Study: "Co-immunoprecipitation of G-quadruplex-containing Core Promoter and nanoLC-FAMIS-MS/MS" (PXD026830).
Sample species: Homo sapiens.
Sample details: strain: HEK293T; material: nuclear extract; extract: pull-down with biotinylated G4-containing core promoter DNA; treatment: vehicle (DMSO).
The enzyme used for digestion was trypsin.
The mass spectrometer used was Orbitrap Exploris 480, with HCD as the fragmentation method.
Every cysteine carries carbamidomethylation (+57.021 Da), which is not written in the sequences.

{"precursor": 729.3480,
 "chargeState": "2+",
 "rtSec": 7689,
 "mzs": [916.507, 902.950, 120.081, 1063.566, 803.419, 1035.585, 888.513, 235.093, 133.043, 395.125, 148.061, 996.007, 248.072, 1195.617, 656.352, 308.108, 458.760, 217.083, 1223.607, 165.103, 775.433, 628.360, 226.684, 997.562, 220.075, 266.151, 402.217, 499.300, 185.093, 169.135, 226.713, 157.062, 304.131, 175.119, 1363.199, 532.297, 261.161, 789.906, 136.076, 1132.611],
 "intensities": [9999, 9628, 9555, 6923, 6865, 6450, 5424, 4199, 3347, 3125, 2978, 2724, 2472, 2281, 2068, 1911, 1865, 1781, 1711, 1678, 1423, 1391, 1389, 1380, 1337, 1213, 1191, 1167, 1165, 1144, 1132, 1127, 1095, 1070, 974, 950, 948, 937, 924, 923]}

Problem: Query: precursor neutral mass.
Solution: A neutral mass of 1456.681 Da follows from (m/z − 1.00728) × 2.

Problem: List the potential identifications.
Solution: RPPSAFFLFCSE (very strong)

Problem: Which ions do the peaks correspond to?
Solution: 120.081 [immonium F], 133.043 [immonium C(cam)], 148.061 [y1], 185.093 [int PS], 217.083 [y2-H2O], 220.075 [int CS-CO], 235.093 [y2], 248.072 [int CS], 261.161 [int FL], 308.108 [int FC], 395.125 [y3], 402.217 [b7^2], 458.760 [b8^2], 532.297 [b9^2], 628.360 [a6], 656.352 [b6], 775.433 [a7], 803.419 [b7], 888.513 [a8], 916.507 [b8], 1035.585 [a9], 1063.566 [b9], 1195.617 [a10], 1223.607 [b10]

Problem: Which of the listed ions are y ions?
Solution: y1, y2 and y3.

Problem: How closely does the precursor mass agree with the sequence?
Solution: The calculated m/z comes out at 729.3477, for an error of +0.4 ppm.

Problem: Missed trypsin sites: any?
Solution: It has none.